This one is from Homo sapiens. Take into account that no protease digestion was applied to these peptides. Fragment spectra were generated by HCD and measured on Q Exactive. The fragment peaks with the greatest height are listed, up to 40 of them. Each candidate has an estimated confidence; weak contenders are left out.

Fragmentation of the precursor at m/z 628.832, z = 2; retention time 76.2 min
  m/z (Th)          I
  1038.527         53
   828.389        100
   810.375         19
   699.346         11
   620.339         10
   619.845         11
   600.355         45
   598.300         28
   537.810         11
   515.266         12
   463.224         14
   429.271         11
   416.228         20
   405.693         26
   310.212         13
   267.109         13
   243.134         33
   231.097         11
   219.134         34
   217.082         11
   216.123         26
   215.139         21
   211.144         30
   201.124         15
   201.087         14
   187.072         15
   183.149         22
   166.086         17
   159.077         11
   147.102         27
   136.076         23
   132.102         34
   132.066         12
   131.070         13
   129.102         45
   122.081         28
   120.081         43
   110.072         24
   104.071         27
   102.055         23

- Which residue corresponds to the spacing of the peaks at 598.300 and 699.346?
  The match is threonine (T): gap 101.046, residue mass 101.048.

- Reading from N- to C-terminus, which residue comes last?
  Residue: threonine (T).

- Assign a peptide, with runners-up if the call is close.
  HEFAITEPLVT, 0.99

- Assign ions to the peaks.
  y1-H2O = 102.055, Imm-H = 110.072, Imm-F = 120.081, int PL-CO = 183.149, y2-H2O = 201.124, int PL = 211.144, int IT = 215.139, y2 = 219.134, int TE = 231.097, b2 = 267.109, int PLV = 310.212, b7-H2O++ = 405.693, y4 = 429.271, b8++ = 463.224, b5 = 598.300, b6 = 699.346, b7-H2O = 810.375, b7 = 828.389, b9 = 1038.527

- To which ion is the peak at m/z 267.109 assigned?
  m/z 267.109 is due to b2, that is, the first 2 residues (HE), charge 1+.

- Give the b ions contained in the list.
  b2, b5, b6, b7, b8 and b9.

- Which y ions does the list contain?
  y2 and y4.

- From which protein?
  Centrosomal protein of 55 kDa (CEP55, Q53EZ4), residues 401 to 411.